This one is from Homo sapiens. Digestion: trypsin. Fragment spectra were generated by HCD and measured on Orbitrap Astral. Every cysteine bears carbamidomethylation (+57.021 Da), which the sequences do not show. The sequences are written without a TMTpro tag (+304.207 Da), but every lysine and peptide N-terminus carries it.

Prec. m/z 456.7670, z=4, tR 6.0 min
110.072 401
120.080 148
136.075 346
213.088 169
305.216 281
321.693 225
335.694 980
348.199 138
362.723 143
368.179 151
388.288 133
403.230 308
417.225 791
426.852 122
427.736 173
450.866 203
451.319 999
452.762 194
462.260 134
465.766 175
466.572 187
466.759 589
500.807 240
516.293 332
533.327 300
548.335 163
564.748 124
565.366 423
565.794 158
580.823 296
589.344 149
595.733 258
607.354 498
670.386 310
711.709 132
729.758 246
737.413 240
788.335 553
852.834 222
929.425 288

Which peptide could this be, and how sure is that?
IDHYVVEVNK
Reliability: 0.99

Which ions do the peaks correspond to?
110.072	imm(H)
136.075	imm(Y)
305.216	whole tag
335.694	b3 2+
417.225	b4 2+
451.319	y1
466.759	b5 2+
516.293	b6 2+
533.327	b2
548.335	y2-NH3
565.366	y2
580.823	b7 2+
670.386	b3

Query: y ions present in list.
y1 and y2.